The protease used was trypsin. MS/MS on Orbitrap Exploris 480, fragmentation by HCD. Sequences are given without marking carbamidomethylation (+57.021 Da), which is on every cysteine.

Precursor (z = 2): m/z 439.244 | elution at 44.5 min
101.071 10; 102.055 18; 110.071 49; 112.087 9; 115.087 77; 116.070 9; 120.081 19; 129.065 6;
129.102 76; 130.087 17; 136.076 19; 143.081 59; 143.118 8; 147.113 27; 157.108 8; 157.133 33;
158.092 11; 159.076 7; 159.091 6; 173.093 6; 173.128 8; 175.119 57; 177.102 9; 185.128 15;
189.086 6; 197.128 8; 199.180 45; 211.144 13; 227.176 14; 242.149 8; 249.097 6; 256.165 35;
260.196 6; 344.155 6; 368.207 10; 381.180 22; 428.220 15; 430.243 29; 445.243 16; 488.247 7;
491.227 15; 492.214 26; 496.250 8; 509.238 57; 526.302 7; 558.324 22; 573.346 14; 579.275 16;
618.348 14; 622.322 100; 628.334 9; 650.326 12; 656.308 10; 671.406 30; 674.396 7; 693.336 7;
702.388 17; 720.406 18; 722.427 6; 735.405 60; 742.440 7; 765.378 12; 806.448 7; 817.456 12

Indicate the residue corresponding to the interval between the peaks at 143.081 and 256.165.
They sit 113.084 apart, and that matches leucine or isoleucine (L/I) (residue mass 113.084).

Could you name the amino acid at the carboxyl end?
Lysine, written K.

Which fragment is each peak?
y1 = 147.11; y3 = 381.18; y4 = 509.24; y5 = 622.32; y6 = 735.41; y6²⁺ = 368.21; y7 = 806.45; b2 = 143.08; b3 = 256.17; y1-H2O = 129.10; y1-NH3 = 130.09; y4-CH4SO = 445.24; y4-H2O = 491.23; y4-NH3 = 492.21; y5-CH4SO = 558.32; y6-CH4SO = 671.41; y7-CH4SO = 742.44; a2 = 115.09; precursor-H2O²⁺ = 430.24; int AL-CO = 157.13; int AL = 185.13; int LL-CO = 199.18; int LL = 227.18; int LQ = 242.15; imm Q = 101.07

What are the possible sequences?
AALLQM[Oxidation]SK 99%